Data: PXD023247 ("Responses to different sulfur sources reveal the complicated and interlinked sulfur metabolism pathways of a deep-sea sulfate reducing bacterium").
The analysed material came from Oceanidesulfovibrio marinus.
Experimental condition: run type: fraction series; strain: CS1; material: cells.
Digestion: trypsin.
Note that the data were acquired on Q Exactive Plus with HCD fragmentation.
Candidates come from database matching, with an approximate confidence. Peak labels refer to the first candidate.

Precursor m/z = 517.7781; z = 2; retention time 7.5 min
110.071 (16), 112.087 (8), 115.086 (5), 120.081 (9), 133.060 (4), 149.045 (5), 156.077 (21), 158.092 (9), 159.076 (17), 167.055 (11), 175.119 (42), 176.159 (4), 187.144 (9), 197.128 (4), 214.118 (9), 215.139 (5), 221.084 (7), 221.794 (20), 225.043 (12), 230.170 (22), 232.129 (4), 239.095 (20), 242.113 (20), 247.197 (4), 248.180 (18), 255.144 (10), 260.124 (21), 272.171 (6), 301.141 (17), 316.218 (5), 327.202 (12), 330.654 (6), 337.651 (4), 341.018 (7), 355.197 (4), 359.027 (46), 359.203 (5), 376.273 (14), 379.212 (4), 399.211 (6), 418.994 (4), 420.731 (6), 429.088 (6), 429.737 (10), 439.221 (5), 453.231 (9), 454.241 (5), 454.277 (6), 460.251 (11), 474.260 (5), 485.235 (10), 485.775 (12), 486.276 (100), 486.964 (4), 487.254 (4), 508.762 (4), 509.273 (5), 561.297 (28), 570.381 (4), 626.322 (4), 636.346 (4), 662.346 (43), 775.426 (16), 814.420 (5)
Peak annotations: imm(R-NH3) at 112.087 | y1-NH3 at 158.092 | b2 at 159.076 | y1 at 175.119 | a3 at 232.129 | b3-H2O at 242.113 | y2-NH3 at 255.144 | b3 at 260.124 | y2 at 272.171 | b4-H2O at 355.197 | y3 at 359.203 | y7-H2O++ at 379.212 | y8-H2O++ at 429.737 | y4 at 460.251 | y5 at 561.297 | y6 at 662.346 | y7 at 775.426
Potential peptides:
1. TGTLTTTSPR: 0.99
Molecular formula: C42H75N13O17
Theoretical neutral mass: 1033.5404 Da
Precursor error: +1.2 ppm
Intensity explained: 33%
Residues the ladder does not order: T1-G2